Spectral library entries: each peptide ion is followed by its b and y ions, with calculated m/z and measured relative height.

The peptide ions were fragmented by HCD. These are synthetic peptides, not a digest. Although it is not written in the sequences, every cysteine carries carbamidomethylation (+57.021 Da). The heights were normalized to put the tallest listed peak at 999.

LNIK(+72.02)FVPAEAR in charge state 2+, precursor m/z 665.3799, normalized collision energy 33
m/z 175.119, Int. 118 y1
m/z 228.134, Int. 620 b2
m/z 246.156, Int. 167 y2
m/z 341.218, Int. 111 b3
m/z 375.199, Int. 27 y3
m/z 446.236, Int. 15 y4
m/z 495.274, Int. 32 y8²⁺
m/z 541.334, Int. 34 b4
m/z 543.289, Int. 659 y5
m/z 551.816, Int. 18 y9²⁺
m/z 642.357, Int. 334 y6
m/z 688.403, Int. 21 b5
m/z 787.471, Int. 8 b6
m/z 789.425, Int. 999 y7
m/z 989.541, Int. 635 y8
m/z 1102.625, Int. 218 y9
m/z 1216.668, Int. 15 y10

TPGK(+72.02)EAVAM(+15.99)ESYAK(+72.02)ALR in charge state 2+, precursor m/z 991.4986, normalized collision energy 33
m/z 175.119, Int. 369 y1
m/z 199.108, Int. 239 b2
m/z 256.129, Int. 84 b3
m/z 288.203, Int. 109 y2
m/z 359.240, Int. 244 y3
m/z 456.245, Int. 642 b4
m/z 559.356, Int. 244 y4
m/z 585.288, Int. 406 b5
m/z 630.393, Int. 228 y5
m/z 656.325, Int. 398 b6
m/z 755.393, Int. 256 b7
m/z 793.457, Int. 197 y6
m/z 826.430, Int. 87 b8
m/z 880.489, Int. 507 y7
m/z 940.975, Int. 198 y16²⁺
m/z 1009.531, Int. 475 y8
m/z 1156.567, Int. 333 y9
m/z 1227.604, Int. 999 y10
m/z 1326.672, Int. 407 y11
m/z 1397.709, Int. 529 y12
m/z 1423.641, Int. 91 b13
m/z 1526.752, Int. 399 y13
m/z 1783.890, Int. 148 y15

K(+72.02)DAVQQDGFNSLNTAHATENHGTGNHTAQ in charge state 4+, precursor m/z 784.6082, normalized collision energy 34
m/z 147.076, Int. 153 y1
m/z 218.114, Int. 100 y2
m/z 307.661, Int. 23 b5²⁺
m/z 316.150, Int. 433 b2
m/z 319.161, Int. 19 y3
m/z 387.187, Int. 999 b3
m/z 456.220, Int. 44 y4
m/z 486.256, Int. 240 b4
m/z 518.731, Int. 20 y10²⁺
m/z 588.270, Int. 14 b10²⁺
m/z 614.314, Int. 87 b5
m/z 627.284, Int. 39 y6
m/z 631.786, Int. 28 b11²⁺
m/z 633.777, Int. 18 y12²⁺
m/z 669.295, Int. 24 y13²⁺
m/z 728.332, Int. 45 y7
m/z 737.825, Int. 81 y14²⁺
m/z 742.373, Int. 22 b6
m/z 773.343, Int. 55 y15²⁺
m/z 823.867, Int. 58 y16²⁺
m/z 841.373, Int. 22 y24³⁺
m/z 857.400, Int. 39 b7
m/z 880.888, Int. 139 y17²⁺
m/z 914.421, Int. 61 b8
m/z 922.413, Int. 51 y9
m/z 937.430, Int. 64 y18²⁺
m/z 973.440, Int. 38 b27³⁺
m/z 980.946, Int. 115 y19²⁺
m/z 1036.455, Int. 50 y10
m/z 1037.968, Int. 109 y20²⁺
m/z 1111.502, Int. 25 y21²⁺
m/z 1140.013, Int. 68 y22²⁺
m/z 1165.498, Int. 32 y11
m/z 1197.526, Int. 52 y23²⁺
m/z 1262.565, Int. 24 b11
m/z 1266.546, Int. 65 y12
m/z 1337.583, Int. 93 y13
m/z 1474.642, Int. 57 y14
m/z 1545.679, Int. 19 y15

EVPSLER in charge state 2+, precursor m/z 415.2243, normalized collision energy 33
m/z 175.119, Int. 910 y1
m/z 229.118, Int. 79 b2
m/z 301.169, Int. 393 y5²⁺
m/z 304.162, Int. 72 y2
m/z 326.171, Int. 29 b3
m/z 413.203, Int. 27 b4
m/z 417.246, Int. 224 y3
m/z 504.278, Int. 999 y4
m/z 601.330, Int. 862 y5

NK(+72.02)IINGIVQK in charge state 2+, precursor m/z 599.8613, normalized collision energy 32
m/z 147.113, Int. 202 y1
m/z 275.171, Int. 194 y2
m/z 315.166, Int. 999 b2
m/z 328.192, Int. 2 b5²⁺
m/z 374.240, Int. 382 y3
m/z 386.240, Int. 5 y7²⁺
m/z 428.250, Int. 229 b3
m/z 487.324, Int. 54 y4
m/z 541.334, Int. 25 b4
m/z 542.840, Int. 18 y9²⁺
m/z 544.345, Int. 90 y5
m/z 658.388, Int. 224 y6
m/z 712.399, Int. 27 b6
m/z 771.472, Int. 421 y7
m/z 884.556, Int. 487 y8
m/z 924.551, Int. 7 b8

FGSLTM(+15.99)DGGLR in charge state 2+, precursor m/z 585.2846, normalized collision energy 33
m/z 175.119, Int. 537 y1
m/z 205.097, Int. 427 b2
m/z 288.203, Int. 39 y2
m/z 292.129, Int. 466 b3
m/z 345.224, Int. 30 y3
m/z 383.182, Int. 177 y7²⁺
m/z 402.246, Int. 433 y4
m/z 439.724, Int. 96 y8²⁺
m/z 517.273, Int. 412 y5
m/z 664.308, Int. 361 y6
m/z 765.356, Int. 999 y7
m/z 878.440, Int. 172 y8
m/z 965.472, Int. 167 y9
m/z 1022.494, Int. 298 y10

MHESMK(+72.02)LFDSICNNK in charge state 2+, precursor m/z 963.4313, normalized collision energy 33
m/z 147.113, Int. 146 y1
m/z 261.156, Int. 136 y2
m/z 269.107, Int. 999 b2
m/z 375.199, Int. 163 y3
m/z 398.149, Int. 468 b3
m/z 485.181, Int. 135 b4
m/z 764.860, Int. 125 y12²⁺
m/z 816.338, Int. 136 b6
m/z 929.422, Int. 136 b7

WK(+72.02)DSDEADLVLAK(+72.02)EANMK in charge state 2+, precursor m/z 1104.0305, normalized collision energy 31
m/z 147.113, Int. 472 y1
m/z 278.153, Int. 129 y2
m/z 387.203, Int. 687 b2
m/z 392.196, Int. 383 y3
m/z 463.233, Int. 686 y4
m/z 502.230, Int. 839 b3
m/z 589.262, Int. 62 b4
m/z 592.276, Int. 395 y5
m/z 672.820, Int. 44 b11²⁺
m/z 704.289, Int. 579 b5
m/z 752.390, Int. 93 y13²⁺
m/z 792.392, Int. 600 y6
m/z 808.396, Int. 55 b13²⁺
m/z 833.331, Int. 33 b6
m/z 863.429, Int. 999 y7
m/z 872.917, Int. 155 b14²⁺
m/z 965.457, Int. 504 b16²⁺
m/z 976.513, Int. 622 y8
m/z 1019.395, Int. 115 b8
m/z 1075.582, Int. 364 y9
m/z 1188.666, Int. 88 y10
m/z 1303.693, Int. 303 y11
m/z 1344.632, Int. 18 b11
m/z 1374.730, Int. 174 y12
m/z 1415.669, Int. 100 b12
m/z 1503.772, Int. 34 y13
m/z 1618.799, Int. 116 y14
m/z 1705.831, Int. 174 y15
m/z 1820.858, Int. 91 y16

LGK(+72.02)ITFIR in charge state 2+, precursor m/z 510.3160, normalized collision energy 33
m/z 171.113, Int. 87 b2
m/z 175.119, Int. 347 y1
m/z 288.203, Int. 76 y2
m/z 371.229, Int. 612 b3
m/z 425.263, Int. 57 y6²⁺
m/z 435.271, Int. 152 y3
m/z 453.774, Int. 19 y7²⁺
m/z 536.319, Int. 940 y4
m/z 649.403, Int. 999 y5
m/z 849.519, Int. 277 y6
m/z 906.541, Int. 919 y7